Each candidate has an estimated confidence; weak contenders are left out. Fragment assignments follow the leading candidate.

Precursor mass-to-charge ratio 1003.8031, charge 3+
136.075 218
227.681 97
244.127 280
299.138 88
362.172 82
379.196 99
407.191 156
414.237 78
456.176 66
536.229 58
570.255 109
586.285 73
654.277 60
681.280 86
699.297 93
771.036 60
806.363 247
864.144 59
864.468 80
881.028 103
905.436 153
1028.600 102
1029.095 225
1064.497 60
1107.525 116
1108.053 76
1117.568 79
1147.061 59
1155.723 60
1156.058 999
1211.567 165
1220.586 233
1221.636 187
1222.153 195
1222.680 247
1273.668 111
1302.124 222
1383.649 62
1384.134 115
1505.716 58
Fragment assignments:
mz,ion
414.24,y4
586.29,y6
806.36,y8
905.44,y9
1117.57,y11
1273.67,y13
1107.53,y21++
1156.06,y22++
1220.59,y23++
1302.12,y24++
1383.65,y25++
244.13,b3
407.19,b4
570.26,b5
699.30,b6
1147.06,y22-H2O++
1211.57,y23-H2O++
681.28,b6-H2O
379.20,a4
456.18,int YYE
136.08,imm. Y
Match: SGVYYEPSC(+57.02)TQNVNHGVLVVGYGDLN(-17.03)GK
Reliability: 40%
Observed mass: 3008.387 Da

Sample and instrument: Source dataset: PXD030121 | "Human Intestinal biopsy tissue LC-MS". The sample material stems from Homo sapiens. Sample conditions: material: colon biopsy tissue; clinical group: severe ulcerative colitis; treatment: none (no infliximab history). Digest: trypsin. Instrument = Orbitrap Exploris 480; fragmentation = HCD.